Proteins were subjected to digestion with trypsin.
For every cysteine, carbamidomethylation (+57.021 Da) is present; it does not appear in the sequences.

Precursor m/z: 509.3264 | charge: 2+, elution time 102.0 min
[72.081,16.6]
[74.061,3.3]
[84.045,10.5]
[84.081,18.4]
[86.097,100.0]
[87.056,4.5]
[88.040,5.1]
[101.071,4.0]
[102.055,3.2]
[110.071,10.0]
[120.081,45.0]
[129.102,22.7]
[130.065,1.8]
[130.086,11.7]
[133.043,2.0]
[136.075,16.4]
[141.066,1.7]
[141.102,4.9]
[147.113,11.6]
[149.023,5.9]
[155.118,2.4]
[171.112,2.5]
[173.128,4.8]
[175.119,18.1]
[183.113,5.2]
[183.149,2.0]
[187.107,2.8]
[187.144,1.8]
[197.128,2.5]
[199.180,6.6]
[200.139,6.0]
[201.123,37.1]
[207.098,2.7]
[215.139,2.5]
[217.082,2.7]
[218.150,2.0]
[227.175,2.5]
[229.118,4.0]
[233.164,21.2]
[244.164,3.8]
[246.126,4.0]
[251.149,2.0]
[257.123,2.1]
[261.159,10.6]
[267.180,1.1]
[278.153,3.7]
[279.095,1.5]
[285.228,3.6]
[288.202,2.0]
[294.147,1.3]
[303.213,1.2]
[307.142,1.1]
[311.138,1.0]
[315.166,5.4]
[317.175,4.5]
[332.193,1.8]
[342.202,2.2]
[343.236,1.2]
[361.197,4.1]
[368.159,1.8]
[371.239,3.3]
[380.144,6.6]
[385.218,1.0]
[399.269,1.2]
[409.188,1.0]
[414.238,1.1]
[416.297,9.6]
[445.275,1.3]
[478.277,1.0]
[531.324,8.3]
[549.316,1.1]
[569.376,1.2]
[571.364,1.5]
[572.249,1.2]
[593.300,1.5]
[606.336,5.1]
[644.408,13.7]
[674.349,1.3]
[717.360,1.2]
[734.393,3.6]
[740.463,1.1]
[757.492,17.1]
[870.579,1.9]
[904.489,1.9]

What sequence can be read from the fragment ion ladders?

At charge 2+, a precursor m/z of 509.3264 gives a neutral mass of 1016.638 Da.

y series (read from the C-terminus; start 19.018, water plus a proton):
y1 175.119: +156.101 = R
y2 303.213: +128.094 = K
y3 416.297: +113.084 = L/I
y4 531.324: +115.027 = D
y5 644.408: +113.084 = L/I
y6 757.492: +113.084 = L/I
y7 870.579: +113.087 = L/I
Spacing between the final y ion and MH+: 147.07 = F

matched_peptide = FLLLDLKR; calculated_mass = 1016.638 Da. These steps cannot tell L from I.

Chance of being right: 99%
Marked peaks: 175.119 y1; 303.213 y2; 416.297 y3; 531.324 y4; 644.408 y5; 757.492 y6; 870.579 y7; 261.159 b2; 399.269 y3-NH3; 740.463 y6-NH3; 233.164 a2; 199.180 LL-CO internal; 201.123 LD-CO internal; 227.175 LL internal; 229.118 LD internal; 342.202 LLD internal; 84.081 immonium K-NH3; 86.097 immonium L/I; 88.040 immonium D; 120.081 immonium F